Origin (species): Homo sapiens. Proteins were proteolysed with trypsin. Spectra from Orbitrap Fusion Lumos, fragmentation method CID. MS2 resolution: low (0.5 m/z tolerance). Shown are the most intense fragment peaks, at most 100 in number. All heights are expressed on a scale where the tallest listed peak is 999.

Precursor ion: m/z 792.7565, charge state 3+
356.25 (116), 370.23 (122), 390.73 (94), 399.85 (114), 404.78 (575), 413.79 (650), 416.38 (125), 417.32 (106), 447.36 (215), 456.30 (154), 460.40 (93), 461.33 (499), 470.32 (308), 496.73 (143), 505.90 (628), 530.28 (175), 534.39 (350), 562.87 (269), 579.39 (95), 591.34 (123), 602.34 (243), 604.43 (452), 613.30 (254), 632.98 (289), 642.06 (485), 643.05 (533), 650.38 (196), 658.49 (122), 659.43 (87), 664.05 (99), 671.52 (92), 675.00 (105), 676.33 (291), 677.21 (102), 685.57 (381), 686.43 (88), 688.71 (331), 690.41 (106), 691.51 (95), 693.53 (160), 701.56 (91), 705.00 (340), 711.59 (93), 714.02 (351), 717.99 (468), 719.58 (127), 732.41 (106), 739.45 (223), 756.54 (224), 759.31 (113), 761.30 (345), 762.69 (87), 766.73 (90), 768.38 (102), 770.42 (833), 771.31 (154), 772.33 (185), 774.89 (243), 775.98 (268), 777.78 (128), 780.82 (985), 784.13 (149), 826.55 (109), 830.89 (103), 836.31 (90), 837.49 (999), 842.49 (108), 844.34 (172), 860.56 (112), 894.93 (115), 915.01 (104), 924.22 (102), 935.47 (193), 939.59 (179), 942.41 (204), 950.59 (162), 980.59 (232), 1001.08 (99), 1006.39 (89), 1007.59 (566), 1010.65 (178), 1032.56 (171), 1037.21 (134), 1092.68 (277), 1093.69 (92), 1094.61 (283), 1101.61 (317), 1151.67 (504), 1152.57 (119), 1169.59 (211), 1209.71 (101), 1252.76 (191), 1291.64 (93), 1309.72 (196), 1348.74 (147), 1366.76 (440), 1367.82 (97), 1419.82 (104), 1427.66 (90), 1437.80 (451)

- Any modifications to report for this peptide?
  Yes. The peptide carries the following: a TMT 6/10/11-plex tag on the N-terminus and carbamidomethylation on C3.

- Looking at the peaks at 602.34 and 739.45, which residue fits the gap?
  Peak-to-peak difference 137.11; matches histidine (H), residue mass 137.06.

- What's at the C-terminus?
  Residue: arginine (R).

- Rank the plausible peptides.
  [TMT6plex]-VLC[Carbamidomethyl]HSIAGGTGSGLGSYLLER (prob. 0.99)

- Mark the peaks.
  y7 (837.49) | b14 2+ (770.42) | b5 2+ (413.79) | b7 2+ (505.90) | y9 (1007.59) | y11 (1151.67) | b11 2+ (642.06) | b10-H2O 2+ (604.43) | y15 (1437.80) | y14 (1366.76) | b12 2+ (685.57) | b13 2+ (714.02) | b8 2+ (534.39) | b13-H2O 2+ (705.00) | b20 2+ (1101.61) | b6 2+ (470.32) | y10 (1094.61) | b9 2+ (562.87) | y16 2+ (775.98) | b10 2+ (613.30) | b3 (602.34) | b18 2+ (980.59) | b4 (739.45) | y13 (1309.72) | y12 (1252.76) | b6 (939.59) | b7 (1010.65) | y4 (530.28) | y8 (950.59) | y5 (693.53) | b19 2+ (1037.21) | y15 2+ (719.58) | b4 2+ (370.23) | y11 iso1 (1152.57) | b5 (826.55) | b16 2+ (842.49) | y3 (417.32) | b17 2+ (924.22) | y14 iso1 (1367.82)

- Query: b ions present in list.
  b3, b4, b5, b6, b7, b8, b9, b10, b11, b12, b13, b14, b16, b17, b18, b19 and b20.

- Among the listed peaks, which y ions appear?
  y3, y4, y5, y7, y8, y9, y10, y11, y12, y13, y14, y15 and y16.

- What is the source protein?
  Tubulin gamma-2 chain (TUBG2, Q9NRH3), residues 136 to 156; it is shared, with other genes numbering 1.